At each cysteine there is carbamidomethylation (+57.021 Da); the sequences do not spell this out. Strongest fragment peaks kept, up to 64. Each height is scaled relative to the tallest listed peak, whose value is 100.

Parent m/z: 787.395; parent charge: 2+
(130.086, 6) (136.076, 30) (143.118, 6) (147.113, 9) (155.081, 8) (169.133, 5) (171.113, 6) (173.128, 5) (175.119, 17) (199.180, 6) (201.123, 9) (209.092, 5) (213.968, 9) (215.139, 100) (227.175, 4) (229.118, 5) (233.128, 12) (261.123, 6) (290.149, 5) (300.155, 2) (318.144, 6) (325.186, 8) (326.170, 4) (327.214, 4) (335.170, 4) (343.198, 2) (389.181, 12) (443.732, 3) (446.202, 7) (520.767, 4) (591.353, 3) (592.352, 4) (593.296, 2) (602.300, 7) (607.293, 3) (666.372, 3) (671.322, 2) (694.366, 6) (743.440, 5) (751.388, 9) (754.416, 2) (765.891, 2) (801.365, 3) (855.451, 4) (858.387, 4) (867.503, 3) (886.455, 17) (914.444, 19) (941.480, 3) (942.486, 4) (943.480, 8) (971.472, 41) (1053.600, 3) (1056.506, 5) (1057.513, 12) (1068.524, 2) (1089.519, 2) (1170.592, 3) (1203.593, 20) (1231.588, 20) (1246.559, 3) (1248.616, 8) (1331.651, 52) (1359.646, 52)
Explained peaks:
y2 215.139
y3 343.198
b2 171.113
b3 327.214
b6 694.366
b7 751.388
b8 914.444
b9 971.472
b10 1068.524
b11 1231.588
b12 1359.646
y3-H2O 325.186
y3-NH3 326.170
b11-H2O++ 607.293
b12-H2O++ 671.322
a2 143.118
a6 666.372
a8 886.455
a9 943.480
a11 1203.593
a12 1331.651
internal-GP 155.081
internal-PY-CO 233.128
internal-PY 261.123
internal-YGP 318.144
internal-PYQ 389.181
internal-GPYQ 446.202
immonium Y 136.076
Peptide call: IGRFGYGYGPYQPV
Est. probability: 99%
Modified residues: none
Elemental formula: C76H104N18O19
Explained intensity: 72%
Backbone bonds with an ion: 9 of 13
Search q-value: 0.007
Termini: one end was not made by the enzyme
Residues whose order the peaks leave open: I1-G2, F4-Y6, P13-V14

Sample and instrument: Species sampled: Homo sapiens. Ancient dental calculus from individuals at archaeological sites in the Eastern Eurasian steppe was analysed by shotgun proteomics to detect dietary milk proteins. The aim was to date the onset of ruminant and horse dairying across about 5000 years. Sample conditions: material: dental calculus; extract: demineralized, SP3 protein extraction. enzyme=trypsin. The instrument used was Q Exactive.